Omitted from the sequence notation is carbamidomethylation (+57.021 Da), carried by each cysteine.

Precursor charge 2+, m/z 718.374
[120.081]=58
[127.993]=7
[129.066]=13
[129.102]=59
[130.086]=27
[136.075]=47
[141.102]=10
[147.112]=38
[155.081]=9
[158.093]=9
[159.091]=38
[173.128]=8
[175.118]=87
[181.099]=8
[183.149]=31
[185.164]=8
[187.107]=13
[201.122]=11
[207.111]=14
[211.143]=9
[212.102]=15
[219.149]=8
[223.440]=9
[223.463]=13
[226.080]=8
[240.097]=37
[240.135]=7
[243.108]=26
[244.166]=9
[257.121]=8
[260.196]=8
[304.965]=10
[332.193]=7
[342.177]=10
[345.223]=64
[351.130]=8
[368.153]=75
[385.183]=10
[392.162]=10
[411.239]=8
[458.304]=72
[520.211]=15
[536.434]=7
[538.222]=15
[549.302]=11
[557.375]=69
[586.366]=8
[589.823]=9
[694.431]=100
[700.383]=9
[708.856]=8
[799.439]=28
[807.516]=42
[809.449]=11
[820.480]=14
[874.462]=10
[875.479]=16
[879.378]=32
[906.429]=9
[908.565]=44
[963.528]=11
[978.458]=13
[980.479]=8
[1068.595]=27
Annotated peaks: y1-NH3+ 158.093, y1+ 175.118, a2+ 212.102, b2+ 240.097, y3+ 345.223, b3-NH3+ 351.130, b3+ 368.153, y4+ 458.304, y5+ 557.375, y10-H2O++ 589.823, y6+ 694.431, y7+ 807.516, b7+ 879.378, y8+ 908.565, y9+ 1068.595
What it could be:
- [-17.0265]-QQQCTLHVLGLR, probability 99%
Chemical formula: C61H102N20O18S; Monoisotopic mass: 1434.7402 Da; Matched intensity: 48%; Bond coverage: 9 of 11; From protein: NACHT, LRR and PYD domains-containing protein 4C (Nlrp4c, Q3TKR3); Residues: 943-954; Protein's organism: Mus musculus; Neutral mass: 1434.733 Da; Order taken from the database: Q1-Q2, G10-L11

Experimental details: Source organism: Mus musculus. Proteolysis was carried out with trypsin. MS/MS on Q Exactive HF, fragmentation by HCD.